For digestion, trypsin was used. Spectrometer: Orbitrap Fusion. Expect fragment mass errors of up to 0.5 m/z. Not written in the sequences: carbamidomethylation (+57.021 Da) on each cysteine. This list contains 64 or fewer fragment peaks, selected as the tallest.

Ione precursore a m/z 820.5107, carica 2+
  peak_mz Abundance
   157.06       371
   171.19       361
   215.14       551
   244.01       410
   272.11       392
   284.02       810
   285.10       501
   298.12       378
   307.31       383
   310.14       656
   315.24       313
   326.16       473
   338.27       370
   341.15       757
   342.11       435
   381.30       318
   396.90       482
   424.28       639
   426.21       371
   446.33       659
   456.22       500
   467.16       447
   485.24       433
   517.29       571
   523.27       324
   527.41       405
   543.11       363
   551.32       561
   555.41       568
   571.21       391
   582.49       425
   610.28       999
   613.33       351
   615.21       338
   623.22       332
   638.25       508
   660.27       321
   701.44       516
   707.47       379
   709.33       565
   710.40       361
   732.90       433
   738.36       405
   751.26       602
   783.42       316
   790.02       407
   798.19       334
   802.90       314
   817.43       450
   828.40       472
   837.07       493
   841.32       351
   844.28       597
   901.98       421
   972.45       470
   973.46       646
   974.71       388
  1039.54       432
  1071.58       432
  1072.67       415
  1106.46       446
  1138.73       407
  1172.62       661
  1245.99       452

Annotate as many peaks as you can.
y4 = 446.33; y5 = 517.29; y9 = 972.45; y10 = 1071.58; y11 = 1172.62; b2 = 171.19; b3 = 284.02

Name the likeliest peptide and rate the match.
AVILATVGWLVATVVK [0.99]

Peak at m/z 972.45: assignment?
That peak, m/z 972.45, is y9: the last 9 residues (GWLVATVVK), charge 1+.

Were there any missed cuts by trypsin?
No site was missed.

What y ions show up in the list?
y4, y5, y9, y10 and y11.